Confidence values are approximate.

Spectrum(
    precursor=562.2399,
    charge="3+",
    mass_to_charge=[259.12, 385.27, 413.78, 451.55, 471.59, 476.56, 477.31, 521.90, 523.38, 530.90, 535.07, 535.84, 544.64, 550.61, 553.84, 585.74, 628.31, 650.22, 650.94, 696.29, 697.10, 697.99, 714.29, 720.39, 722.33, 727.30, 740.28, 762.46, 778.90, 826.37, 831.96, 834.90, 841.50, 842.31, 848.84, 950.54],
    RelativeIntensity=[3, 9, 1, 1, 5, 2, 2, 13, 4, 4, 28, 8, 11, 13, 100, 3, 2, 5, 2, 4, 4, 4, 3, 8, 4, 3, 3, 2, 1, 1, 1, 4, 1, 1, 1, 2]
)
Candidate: QEEEEVDKM(diox)MEQK (55%); alternatively QEEEEVDKMM(diox)EQK (35%)
Observed mass: 1683.698 Da
Marked peaks, assuming the first: 471.59: y7²⁺, 535.07: y4, 585.74: y9²⁺, 714.29: y11²⁺, 727.30: b6-NH3, 826.37: y6

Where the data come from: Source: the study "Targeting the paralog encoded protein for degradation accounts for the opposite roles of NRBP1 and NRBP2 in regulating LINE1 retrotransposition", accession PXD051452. The sample was taken from Homo sapiens. Conditions of this sample: strain: MCF-7; material: cells; extract: immunoprecipitate, in-gel trypsin digest. Cleavage enzyme: trypsin. Fragment masses are of low resolution, good to about 0.5 m/z.